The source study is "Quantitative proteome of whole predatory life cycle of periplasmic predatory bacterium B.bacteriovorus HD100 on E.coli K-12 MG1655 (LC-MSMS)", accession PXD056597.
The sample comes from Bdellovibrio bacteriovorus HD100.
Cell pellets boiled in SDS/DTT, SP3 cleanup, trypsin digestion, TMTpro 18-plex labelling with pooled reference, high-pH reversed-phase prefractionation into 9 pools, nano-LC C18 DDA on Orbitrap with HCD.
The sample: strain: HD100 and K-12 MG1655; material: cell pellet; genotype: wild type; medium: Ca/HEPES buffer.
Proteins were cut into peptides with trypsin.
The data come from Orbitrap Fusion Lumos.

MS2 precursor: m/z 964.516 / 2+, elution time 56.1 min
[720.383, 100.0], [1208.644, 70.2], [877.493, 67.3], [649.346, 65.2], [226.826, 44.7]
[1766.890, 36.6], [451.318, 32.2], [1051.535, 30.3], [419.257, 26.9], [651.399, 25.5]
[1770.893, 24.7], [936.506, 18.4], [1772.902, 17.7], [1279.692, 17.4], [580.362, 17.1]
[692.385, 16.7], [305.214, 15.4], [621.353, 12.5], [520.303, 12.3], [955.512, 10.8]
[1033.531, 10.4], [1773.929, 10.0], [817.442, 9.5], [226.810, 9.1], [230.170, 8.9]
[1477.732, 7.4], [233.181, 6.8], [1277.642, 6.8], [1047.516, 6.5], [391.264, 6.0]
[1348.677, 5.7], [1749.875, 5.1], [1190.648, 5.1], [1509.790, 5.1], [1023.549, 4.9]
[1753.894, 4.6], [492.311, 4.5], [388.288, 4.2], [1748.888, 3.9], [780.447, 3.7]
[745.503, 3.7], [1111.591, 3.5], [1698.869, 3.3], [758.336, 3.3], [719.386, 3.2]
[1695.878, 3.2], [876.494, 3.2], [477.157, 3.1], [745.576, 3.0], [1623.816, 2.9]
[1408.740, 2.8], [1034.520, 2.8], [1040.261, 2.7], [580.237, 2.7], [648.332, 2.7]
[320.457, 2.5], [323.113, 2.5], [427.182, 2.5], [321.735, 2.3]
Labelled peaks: 305.214: intact tag; 391.264: a1; 419.257: b1; 427.182: int. PEAE; 451.318: y1; 492.311: a2; 520.303: b2; 580.362: y2; 621.353: a3; 649.346: b3; 651.399: y3; 692.385: a4; 720.383: b4; 780.447: y4; 817.442: b5; 877.493: y5; 955.512: precursor-H2O 2+; 1033.531: b7-H2O; 1034.520: b7-NH3; 1051.535: b7; 1111.591: y7; 1190.648: y8-H2O; 1208.644: y8; 1277.642: b9; 1279.692: y9; 1348.677: b10; 1408.740: y10; 1509.790: y11
Suggested sequence: [TMTpro]-NTEAPFSPEAEK[TMTpro], probability 99%
Chemical formula: C73[13C]14H136N16[15N]4O28 | Share of listed intensity explained: 70% | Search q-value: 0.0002 | From protein: Leucine--tRNA ligase (leuS, Q6MQU3) | Residues: 501-512 | Taxon: Bdellovibrio bacteriovorus | Neutral mass: 1927.017 Da | Order not shown by the fragments: F6-S7